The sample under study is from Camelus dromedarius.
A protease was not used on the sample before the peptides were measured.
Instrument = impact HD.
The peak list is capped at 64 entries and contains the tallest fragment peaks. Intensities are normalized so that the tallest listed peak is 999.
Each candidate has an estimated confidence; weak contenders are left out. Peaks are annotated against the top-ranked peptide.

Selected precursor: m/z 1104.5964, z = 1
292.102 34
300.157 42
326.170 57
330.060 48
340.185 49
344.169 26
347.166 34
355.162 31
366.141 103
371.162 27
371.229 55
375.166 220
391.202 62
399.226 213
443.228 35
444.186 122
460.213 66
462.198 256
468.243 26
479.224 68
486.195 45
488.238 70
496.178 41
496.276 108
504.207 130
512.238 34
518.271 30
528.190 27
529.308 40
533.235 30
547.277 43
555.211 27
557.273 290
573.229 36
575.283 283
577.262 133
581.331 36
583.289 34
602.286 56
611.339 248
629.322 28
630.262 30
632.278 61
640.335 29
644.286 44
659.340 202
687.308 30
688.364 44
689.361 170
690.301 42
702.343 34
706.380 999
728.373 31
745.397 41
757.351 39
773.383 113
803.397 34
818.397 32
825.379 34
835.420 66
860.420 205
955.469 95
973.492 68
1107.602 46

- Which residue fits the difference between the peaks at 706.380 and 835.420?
  The observed gap, 129.040, agrees with the residue mass of glutamate (E), 129.043.

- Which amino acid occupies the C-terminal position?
  Leucine or isoleucine, symbol L/I.

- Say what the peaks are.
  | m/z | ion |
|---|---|
| 706.380 | y6+ |
| 835.420 | y7+ |
| 399.226 | b4+ |
| 496.276 | b5+ |
| 659.340 | b6+ |
| 773.383 | b7+ |
| 860.420 | b8+ |
| 973.492 | b9+ |
| 688.364 | y6-H2O+ |
| 689.361 | y6-NH3+ |
| 818.397 | y7-NH3+ |
| 371.229 | a4+ |
| 326.170 | int. VEP |
| 375.166 | int. PYN |
| 462.198 | int. PYNS |
| 504.207 | int. EPYN |
| 575.283 | int. PYNSI |

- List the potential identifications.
  - AVVEPYNSIL, 0.99

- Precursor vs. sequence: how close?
  By calculation the m/z is 1104.5936, which means an error of +2.6 ppm.